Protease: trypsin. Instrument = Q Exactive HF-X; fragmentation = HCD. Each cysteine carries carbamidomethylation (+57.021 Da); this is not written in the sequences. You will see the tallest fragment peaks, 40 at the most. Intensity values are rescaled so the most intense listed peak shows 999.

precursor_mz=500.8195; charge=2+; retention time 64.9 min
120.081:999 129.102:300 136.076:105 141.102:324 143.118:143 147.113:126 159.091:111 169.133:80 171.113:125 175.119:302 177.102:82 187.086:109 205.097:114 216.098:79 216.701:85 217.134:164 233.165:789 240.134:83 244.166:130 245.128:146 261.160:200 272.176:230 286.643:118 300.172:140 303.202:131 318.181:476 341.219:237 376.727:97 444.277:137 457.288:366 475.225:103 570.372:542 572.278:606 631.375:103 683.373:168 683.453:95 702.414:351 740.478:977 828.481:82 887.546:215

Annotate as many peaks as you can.
- 120.081: imm F
- 740.478: y7
- 233.165: a2
- 570.372: y5
- 318.181: b3
- 457.288: y4
- 129.102: y1-H2O
- 341.219: internal-GLLG
- 887.546: y8
- 261.160: b2
- 143.118: internal-GL-CO
- 300.172: b3-H2O
- 444.277: y8++
- 244.166: y2
- 147.113: y1
- 171.113: internal-GL
- 205.097: internal-FG
- 683.453: y6
- 177.102: internal-FG-CO

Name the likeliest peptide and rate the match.
1. LFGLLGRPK | 0.99

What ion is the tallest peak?
That peak, m/z 120.081, is imm F: the immonium ion of phenylalanine.